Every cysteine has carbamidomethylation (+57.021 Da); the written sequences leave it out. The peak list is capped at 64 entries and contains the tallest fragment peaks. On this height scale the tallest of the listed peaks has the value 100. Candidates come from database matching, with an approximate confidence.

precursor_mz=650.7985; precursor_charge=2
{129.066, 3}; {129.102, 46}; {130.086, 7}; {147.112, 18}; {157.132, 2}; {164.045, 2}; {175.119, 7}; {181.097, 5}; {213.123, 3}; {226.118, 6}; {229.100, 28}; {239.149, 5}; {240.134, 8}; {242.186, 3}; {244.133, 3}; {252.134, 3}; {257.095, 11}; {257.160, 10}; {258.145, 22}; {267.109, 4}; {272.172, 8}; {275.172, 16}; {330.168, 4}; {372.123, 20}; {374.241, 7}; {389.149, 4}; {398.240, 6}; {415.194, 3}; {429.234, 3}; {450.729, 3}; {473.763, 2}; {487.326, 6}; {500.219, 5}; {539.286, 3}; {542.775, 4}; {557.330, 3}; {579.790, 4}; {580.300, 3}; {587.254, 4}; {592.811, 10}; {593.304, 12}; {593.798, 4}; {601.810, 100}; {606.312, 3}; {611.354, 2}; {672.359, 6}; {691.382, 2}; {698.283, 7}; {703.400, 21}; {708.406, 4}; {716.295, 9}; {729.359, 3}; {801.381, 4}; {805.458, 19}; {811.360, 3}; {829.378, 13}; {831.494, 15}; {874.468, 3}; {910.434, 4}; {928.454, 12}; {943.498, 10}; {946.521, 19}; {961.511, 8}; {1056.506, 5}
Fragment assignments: y(1) +K at 147.11, y(2) +Q at 275.17, y(3) +V at 374.24, y(4) +L at 487.33, y(6) +SE at 703.40, y(7) +K at 831.49, y(8) +D at 946.52, y(8)^2+ at 473.76, y(9)^2+ +M at 539.29, y(1)-18 at 129.10, y(1)-17 at 130.09, y(2)-18 at 257.16, y(2)-17 at 258.15, b(2)-98 at 257.10, b(3)-98 at 372.12, b(4)-98 at 500.22, b(5)-98 at 587.25, b(6)-98 at 716.30, b(7)-98 at 829.38, b(7)-98^2+ at 415.19, b(8)-98 at 928.45, b(9)-98 at 1056.51, parent-98^2+ at 601.81, internal SEL at 330.17, internal SELV at 429.23
Candidate: (ac)-T(ph)MDKSELVQK (confidence 99%)
Modifications: acetylation on the N-terminus and phosphorylation on T1; Molecular formula: C51H90N13O22PS; Share of listed intensity explained: 64%; Protein's organism: Mus musculus; Neutral mass: 1299.582 Da

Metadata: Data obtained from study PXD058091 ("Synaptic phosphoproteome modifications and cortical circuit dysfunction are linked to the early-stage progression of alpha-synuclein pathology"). Species: Mus musculus. Experimental condition: strain: C57; material: sensorimotor cortex homogenate; treatment: monomeric alpha-synuclein (control); time: 3 months post-injection; extract: phosphopeptide enrichment (PolyMAC). The sample was digested using trypsin. Instrument used: Orbitrap Fusion Lumos. Fragmentation used: HCD.